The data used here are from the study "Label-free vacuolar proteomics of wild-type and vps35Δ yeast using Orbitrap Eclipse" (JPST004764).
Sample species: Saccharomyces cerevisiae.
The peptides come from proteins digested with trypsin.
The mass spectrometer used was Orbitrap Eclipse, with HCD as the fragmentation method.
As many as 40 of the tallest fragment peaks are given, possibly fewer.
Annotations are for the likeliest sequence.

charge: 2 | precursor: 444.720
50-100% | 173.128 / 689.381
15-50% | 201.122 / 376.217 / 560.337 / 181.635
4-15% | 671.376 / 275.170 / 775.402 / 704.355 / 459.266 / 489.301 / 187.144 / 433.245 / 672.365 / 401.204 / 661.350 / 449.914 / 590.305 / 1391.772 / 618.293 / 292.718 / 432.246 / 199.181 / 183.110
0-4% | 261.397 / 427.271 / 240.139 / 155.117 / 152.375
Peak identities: y7++ (401.204); y4+ (459.266); y5+ (590.305); y6+ (704.355)
Proposed peptides: {"SPNMGNLR": "90%"}
Modified residues: none; Chemical formula: C35H61N13O12S; Calculated mass: 887.4283 Da; Share of listed intensity explained: 7%; Bonds covered: 4 of 7; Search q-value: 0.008; Protein match: Serine/threonine-protein kinase VPS15 (VPS15, P22219); Position in protein: 1061-1068; Organism: Saccharomyces cerevisiae; Observed mass: 887.425 Da; Order not fixed by the main ion series: G5-R8
Further peaks fit a co-eluting peptide: TVEALTGAK [z=2] - b2+ (201.122); y3+ (275.170); y4+ (376.217); y5+ (489.301); y6+ (560.337); y7+ (689.381)